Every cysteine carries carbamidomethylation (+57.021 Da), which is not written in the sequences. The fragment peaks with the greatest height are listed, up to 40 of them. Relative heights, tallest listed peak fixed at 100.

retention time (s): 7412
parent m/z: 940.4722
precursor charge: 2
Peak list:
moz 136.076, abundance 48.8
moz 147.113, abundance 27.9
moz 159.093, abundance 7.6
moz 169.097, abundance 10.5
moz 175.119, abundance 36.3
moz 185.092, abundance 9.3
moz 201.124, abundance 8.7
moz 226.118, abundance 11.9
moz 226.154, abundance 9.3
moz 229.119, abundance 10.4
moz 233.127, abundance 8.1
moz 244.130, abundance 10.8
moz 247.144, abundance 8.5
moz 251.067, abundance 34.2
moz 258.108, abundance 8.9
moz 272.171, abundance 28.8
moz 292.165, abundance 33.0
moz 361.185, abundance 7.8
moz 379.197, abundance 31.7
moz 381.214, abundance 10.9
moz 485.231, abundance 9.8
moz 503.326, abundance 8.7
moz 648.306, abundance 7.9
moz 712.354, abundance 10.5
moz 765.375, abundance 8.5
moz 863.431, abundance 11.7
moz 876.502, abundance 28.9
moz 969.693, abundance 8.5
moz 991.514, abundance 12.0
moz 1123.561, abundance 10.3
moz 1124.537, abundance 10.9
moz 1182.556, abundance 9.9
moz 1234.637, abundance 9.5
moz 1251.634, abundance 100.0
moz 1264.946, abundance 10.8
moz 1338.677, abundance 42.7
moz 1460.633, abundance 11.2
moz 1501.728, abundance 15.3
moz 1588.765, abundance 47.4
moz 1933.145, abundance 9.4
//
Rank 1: YKSYSPYDMLESIRK
Est. probability: 99%
Formula: C85H130N20O26S
Share of listed intensity explained: 58%
Cleavages seen: 8 of 14
Precursor neutral mass: 1878.930 Da
Annotated peaks: [(1251.634, "y10"), (136.076, "Imm-Y"), (1588.765, "y13"), (1338.677, "y11"), (292.165, "b2"), (379.197, "b3"), (876.502, "y7"), (147.113, "y1"), (1501.728, "y12"), (991.514, "y8"), (1234.637, "y10-17"), (185.092, "int(SP)"), (201.124, "int(SI)"), (503.326, "y4"), (361.185, "b3-18")]

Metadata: The sample was prepared from Homo sapiens. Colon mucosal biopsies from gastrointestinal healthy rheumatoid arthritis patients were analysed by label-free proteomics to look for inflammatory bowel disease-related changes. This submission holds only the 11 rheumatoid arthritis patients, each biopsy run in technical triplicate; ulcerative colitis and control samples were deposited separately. Protein digestion was performed with trypsin. Fragmentation was carried out by HCD.